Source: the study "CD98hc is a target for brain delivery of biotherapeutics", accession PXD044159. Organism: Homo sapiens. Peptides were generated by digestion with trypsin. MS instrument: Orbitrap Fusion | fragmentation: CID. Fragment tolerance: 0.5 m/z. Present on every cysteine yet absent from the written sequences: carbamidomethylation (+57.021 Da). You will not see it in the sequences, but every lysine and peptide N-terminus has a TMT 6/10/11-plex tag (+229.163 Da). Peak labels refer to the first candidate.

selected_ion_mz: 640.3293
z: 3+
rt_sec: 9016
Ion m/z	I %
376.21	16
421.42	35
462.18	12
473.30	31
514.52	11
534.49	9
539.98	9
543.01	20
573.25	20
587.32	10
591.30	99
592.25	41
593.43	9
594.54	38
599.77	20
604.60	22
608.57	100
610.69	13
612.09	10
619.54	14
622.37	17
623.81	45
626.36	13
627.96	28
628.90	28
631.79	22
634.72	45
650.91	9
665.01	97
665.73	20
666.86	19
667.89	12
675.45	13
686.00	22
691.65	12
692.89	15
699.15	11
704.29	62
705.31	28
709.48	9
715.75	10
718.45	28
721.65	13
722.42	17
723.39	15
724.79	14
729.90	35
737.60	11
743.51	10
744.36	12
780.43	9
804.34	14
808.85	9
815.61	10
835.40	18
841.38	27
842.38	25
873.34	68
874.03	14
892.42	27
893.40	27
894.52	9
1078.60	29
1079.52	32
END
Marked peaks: y4 462.18, y6 704.29, y7 841.38, y7++ 421.42, y8++ 514.52, y9++ 543.01, b5 835.40, b6 892.42, b7 1078.60, b7++ 539.98, b8++ 608.57, b12++ 815.61, b13++ 873.34, b3-H2O or y5-H2O 573.25, b3 or y5 591.30, b9++ or y11++ 665.01, y12++ or b4 722.42, y6 13C 705.31
Matches:
- FVDMLGWHLETADR	99%
Monoisotopic mass: 1917.9610 Da | Matched intensity: 44% | From protein: Laminin subunit alpha-3 (LAMA3, Q16787) | Organism: Homo sapiens | Stretches of unproven order: F1-L5, L9-E10, T11-A12